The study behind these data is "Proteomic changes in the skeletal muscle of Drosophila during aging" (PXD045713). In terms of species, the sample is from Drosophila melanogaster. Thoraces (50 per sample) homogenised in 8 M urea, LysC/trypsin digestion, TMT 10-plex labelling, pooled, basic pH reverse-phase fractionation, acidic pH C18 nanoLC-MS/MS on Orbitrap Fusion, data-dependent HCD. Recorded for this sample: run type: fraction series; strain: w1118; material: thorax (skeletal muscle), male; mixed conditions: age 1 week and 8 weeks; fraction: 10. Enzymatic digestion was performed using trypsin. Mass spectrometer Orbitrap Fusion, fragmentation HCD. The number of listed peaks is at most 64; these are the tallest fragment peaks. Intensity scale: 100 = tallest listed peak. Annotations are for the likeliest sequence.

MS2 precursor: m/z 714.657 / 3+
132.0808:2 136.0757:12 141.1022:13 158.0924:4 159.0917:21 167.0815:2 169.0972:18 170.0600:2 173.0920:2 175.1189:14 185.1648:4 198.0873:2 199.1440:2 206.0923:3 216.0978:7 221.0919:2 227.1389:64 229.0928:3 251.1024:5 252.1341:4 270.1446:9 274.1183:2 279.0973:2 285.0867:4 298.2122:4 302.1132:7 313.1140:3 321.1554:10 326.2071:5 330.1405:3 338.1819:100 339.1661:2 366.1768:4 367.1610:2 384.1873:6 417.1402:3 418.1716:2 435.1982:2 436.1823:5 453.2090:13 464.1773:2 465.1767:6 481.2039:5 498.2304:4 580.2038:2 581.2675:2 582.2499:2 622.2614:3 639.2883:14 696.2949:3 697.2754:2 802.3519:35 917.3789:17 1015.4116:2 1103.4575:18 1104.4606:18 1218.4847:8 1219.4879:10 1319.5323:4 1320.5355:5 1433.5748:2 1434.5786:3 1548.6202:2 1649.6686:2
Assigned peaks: 136.08 (immonium Y); 141.10 (int. PA-CO); 158.09 (y1-NH3); 159.09 (immonium W); 169.10 (int. PA); 173.09 (int. AT); 175.12 (y1); 198.09 (int. TN-H2O); 199.14 (a2); 216.10 (int. TN); 227.14 (b2); 229.09 (int. NN); 251.10 (int. DY-CO); 252.13 (int. PAT-H2O); 270.14 (int. PAT); 274.12 (int. DW-CO); 279.10 (int. DY); 298.21 (a3); 302.11 (int. DW); 321.16 (y2-NH3); 326.21 (b3); 330.14 (int. TNN); 338.18 (y2); 384.19 (int. PATN); 417.14 (int. DWD); 435.20 (y3-H2O); 436.18 (y3-NH3); 453.21 (y3); 465.18 (int. WDY); 498.23 (int. PATNN); 580.20 (int. DWDY); 622.26 (y4-NH3); 639.29 (y4); 802.35 (y5); 917.38 (y6); 1103.46 (y7); 1104.46 (y7 13C); 1218.48 (y8); 1219.49 (y8 13C); 1319.53 (y9); 1320.54 (y9 13C); 1433.57 (y10); 1434.58 (y10 13C)
Likeliest peptide: [Acetyl]-ALVPATNNTDWDYWDYR
Match confidence: near certain
Modifications: acetylation on the N-terminus
Elemental formula: C98H132N24O31
Theoretical neutral mass: 2140.9490 Da
Bond coverage: 12 of 16
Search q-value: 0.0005
Protein match: CG7409 (Dmel\CG7409, Q9VSA9)
Measured neutral mass: 2140.949 Da
Residues whose order the peaks leave open: A1-L2, P4-N7